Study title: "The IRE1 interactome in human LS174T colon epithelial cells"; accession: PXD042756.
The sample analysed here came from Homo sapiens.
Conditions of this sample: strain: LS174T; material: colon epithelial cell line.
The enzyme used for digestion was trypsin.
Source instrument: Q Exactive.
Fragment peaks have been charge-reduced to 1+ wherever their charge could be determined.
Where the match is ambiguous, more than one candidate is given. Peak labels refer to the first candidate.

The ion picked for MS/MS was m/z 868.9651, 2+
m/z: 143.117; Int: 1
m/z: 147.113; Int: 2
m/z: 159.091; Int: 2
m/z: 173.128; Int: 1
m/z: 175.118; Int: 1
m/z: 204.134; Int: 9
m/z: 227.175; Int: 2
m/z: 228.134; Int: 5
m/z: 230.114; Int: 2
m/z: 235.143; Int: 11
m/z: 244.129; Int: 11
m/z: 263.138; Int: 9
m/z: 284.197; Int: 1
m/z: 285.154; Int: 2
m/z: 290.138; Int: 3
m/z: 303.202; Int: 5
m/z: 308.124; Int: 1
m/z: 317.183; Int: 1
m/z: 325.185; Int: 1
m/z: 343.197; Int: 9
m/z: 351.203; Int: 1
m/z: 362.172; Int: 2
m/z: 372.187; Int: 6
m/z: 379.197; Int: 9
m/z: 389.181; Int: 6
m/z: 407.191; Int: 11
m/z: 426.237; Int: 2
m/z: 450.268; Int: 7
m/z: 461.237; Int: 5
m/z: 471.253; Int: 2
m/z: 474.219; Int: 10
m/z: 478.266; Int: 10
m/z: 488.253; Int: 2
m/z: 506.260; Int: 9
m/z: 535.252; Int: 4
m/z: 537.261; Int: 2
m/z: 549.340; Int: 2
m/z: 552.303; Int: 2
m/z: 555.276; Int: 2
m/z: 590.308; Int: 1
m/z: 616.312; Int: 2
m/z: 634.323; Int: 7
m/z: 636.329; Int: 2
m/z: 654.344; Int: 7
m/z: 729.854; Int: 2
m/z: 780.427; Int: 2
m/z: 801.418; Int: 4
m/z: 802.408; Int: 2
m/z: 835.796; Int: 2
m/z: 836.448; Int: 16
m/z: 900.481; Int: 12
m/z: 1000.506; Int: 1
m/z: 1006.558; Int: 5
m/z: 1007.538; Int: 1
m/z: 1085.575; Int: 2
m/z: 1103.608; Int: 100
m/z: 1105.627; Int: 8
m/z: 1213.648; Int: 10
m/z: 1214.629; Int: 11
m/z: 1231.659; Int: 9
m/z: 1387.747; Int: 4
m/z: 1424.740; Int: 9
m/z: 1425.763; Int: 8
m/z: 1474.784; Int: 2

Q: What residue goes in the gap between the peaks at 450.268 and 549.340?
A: The interval measures 99.072 and matches valine (V), residue mass 99.068.

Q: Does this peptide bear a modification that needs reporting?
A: No, none to report.

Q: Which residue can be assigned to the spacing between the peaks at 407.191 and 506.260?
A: That is a gap of 99.069, so it matches valine (V) (residue mass 99.068).

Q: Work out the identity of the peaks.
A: 147.113 y1 +K; 204.134 y2 +G; 303.202 y3 +V; 450.268 y4 +F; 549.340 y5 +V; 836.448 y8 +GTE; 1006.558 y10 +GI; 1103.608 y11 +P; 552.303 y11²⁺; 1231.659 y12 +Q; 1387.747 y14 +GV; 1474.784 y15 +S; 263.138 b2 +VY; 407.191 b4 +SG; 506.260 b5 +V; 634.323 b6 +Q; 1213.648 y12-H2O; 1214.629 y12-NH3; 389.181 b4-H2O; 488.253 b5-H2O; 616.312 b6-H2O; 235.143 a2; 379.197 a4; 478.266 a5; 228.134 internal VQ; 244.129 internal SGV; 285.154 internal GVQ; 308.124 internal YSG; 325.185 internal VQP; 372.187 internal SGVQ; 426.237 internal PGIGT; 555.276 internal PGIGTE

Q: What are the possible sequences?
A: VYSGVQPGIGTEVFVGK
Estimated confidence: 99%